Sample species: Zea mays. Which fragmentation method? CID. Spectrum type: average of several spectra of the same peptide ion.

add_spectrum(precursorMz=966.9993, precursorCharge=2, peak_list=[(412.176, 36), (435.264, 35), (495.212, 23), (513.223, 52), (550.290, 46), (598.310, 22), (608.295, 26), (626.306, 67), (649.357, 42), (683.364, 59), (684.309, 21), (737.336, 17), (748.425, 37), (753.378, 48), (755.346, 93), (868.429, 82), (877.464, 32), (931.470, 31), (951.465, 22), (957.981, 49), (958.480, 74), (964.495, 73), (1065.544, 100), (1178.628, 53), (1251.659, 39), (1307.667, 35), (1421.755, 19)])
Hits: {"APDQTLELTSEVVDFLR": "99%"}
Backbone bonds with an ion: 12 of 16
Identified fragments:
412.176: b4
435.264: y3
495.212: b5-H2O
513.223: b5
550.290: y4
598.310: a6
608.295: b6-H2O
626.306: b6
649.357: y5
684.309: int PDQTLE
737.336: b7-H2O
748.425: y6
755.346: b7
868.429: b8
877.464: y7
931.470: y16++
951.465: b9-H2O
957.981: parent-H2O++
958.480: parent-NH3++
964.495: y8
1065.544: y9
1178.628: y10
1307.667: y11